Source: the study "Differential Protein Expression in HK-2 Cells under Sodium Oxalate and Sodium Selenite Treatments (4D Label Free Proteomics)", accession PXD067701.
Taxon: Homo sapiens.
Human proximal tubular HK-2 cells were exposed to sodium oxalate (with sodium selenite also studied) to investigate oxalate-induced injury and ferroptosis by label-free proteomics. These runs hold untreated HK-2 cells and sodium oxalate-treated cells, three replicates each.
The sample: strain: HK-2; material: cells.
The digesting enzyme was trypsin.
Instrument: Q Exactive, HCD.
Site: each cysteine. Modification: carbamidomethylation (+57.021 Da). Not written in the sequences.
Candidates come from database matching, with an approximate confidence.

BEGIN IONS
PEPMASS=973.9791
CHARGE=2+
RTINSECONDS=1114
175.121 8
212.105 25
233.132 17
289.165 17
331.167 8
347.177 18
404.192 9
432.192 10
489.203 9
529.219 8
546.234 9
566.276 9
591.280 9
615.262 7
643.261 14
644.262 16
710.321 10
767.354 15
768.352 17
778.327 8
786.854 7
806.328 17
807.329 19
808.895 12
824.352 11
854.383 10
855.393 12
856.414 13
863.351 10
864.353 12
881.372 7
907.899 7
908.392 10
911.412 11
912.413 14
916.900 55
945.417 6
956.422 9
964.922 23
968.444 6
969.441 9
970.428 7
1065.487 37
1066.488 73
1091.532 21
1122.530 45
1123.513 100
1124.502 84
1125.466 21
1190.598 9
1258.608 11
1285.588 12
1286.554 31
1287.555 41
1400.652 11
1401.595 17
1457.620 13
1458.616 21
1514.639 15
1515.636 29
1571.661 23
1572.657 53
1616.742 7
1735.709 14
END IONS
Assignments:
| m/z | ion |
|---|---|
| 591.280 | y5 |
| 1091.532 | y10 |
| 1190.598 | y11 |
| 808.895 | y15^2+ |
| 331.167 | b3 |
| 856.414 | b8 |
Potential peptides: {"SKDPNSQVGACIVNSENK": 0.60, "other": 0.40}
Observed mass: 1945.944 Da